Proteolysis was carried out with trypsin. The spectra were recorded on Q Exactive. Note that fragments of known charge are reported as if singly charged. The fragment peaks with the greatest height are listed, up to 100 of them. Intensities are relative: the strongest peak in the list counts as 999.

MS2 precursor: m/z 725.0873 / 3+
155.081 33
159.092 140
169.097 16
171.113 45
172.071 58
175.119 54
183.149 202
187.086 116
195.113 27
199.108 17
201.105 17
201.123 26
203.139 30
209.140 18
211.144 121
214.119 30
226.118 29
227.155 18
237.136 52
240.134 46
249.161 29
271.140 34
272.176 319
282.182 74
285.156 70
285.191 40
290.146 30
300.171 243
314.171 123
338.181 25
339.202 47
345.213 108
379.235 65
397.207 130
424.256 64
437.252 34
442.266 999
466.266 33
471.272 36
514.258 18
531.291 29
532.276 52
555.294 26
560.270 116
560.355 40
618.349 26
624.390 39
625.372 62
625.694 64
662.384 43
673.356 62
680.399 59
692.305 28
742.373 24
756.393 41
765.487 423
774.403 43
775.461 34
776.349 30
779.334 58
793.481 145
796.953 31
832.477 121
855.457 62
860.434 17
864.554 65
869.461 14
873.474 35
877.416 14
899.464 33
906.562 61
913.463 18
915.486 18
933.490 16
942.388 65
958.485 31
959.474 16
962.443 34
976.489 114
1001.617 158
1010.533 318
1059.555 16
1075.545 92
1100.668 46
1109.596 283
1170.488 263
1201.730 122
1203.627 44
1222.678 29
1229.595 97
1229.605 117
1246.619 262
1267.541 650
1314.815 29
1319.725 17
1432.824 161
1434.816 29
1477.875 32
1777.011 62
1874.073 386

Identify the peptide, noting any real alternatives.
1) IWPLADYITVHVPLIPPTK: 0.99

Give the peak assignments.
442.266 [y4], 765.487 [y7], 1874.073 [y17], 272.176 [a2], 300.171 [b2], 1001.617 [y9], 159.092 [imm(W)], 397.207 [internal PLAD], 1201.730 [y11], 832.477 [y15^2], 560.270 [internal PLADY], 345.213 [y3], 282.182 [internal PLA], 864.554 [y8], 424.256 [y4-H2O], 673.356 [internal PLADYI], 1777.011 [y16], 437.252 [internal TVHV], 1477.875 [y13], 796.953 [y14^2], 1314.815 [y12], 338.181 [internal TVH]

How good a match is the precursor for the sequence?
Error in ppm: +2.5 (calculated m/z 725.0855).

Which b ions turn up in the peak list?
b2.